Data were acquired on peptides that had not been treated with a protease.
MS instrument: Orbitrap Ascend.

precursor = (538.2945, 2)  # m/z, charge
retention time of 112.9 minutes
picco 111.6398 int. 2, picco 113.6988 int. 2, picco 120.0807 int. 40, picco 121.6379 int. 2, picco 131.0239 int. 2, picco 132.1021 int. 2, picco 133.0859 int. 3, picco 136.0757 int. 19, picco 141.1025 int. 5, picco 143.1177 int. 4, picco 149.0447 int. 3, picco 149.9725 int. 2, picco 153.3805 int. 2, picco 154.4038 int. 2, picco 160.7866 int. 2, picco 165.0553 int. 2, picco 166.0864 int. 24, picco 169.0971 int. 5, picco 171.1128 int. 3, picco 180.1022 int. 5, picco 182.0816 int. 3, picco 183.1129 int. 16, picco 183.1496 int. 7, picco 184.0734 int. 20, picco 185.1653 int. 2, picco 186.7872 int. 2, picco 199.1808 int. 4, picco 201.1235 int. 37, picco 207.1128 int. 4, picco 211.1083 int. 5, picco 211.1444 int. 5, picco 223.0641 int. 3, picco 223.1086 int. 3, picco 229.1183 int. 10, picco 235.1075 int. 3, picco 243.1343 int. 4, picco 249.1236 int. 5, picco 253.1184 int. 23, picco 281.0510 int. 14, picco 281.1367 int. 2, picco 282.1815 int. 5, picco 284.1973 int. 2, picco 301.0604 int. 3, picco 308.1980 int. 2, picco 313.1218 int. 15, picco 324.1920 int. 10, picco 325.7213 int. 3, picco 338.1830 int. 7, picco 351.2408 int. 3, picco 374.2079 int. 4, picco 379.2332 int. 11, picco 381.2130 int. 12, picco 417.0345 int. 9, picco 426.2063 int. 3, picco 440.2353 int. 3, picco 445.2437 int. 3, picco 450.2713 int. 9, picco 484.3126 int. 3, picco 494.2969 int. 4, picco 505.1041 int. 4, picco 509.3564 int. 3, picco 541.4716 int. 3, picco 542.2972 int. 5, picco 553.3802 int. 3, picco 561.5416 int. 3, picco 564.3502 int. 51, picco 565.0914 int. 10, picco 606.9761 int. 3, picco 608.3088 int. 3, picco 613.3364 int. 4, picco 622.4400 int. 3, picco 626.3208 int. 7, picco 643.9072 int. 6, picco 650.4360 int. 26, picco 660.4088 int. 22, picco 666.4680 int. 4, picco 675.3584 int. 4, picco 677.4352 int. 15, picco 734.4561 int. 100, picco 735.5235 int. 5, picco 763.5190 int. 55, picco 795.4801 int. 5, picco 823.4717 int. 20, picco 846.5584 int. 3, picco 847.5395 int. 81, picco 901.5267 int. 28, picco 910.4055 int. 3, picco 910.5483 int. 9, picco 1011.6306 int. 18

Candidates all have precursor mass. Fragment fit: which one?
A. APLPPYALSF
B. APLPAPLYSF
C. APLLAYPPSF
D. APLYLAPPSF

The peptide is APLPAPLYSF (B).

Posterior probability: 99%
Fragment assignments:
120.0807 → imm(F)
136.0757 → imm(Y)
141.1025 → a2
166.0864 → y1
169.0971 → b2
235.1075 → y2-H2O
253.1184 → y2
282.1815 → b3
308.1980 → internal-PLP
351.2408 → a4
374.2079 → internal-PLY
379.2332 → b4
445.2437 → internal-APLY
450.2713 → b5
542.2972 → internal-PAPLY
608.3088 → y5-H2O
626.3208 → y5
660.4088 → b7
795.4801 → a8
823.4717 → b8
Probably co-isolated: EVLGLILRY [z=2] - y1 182.0816, b2 229.1183, y2 338.1830, y4 564.3502, y5 677.4352, y6 734.4561, y7 847.5395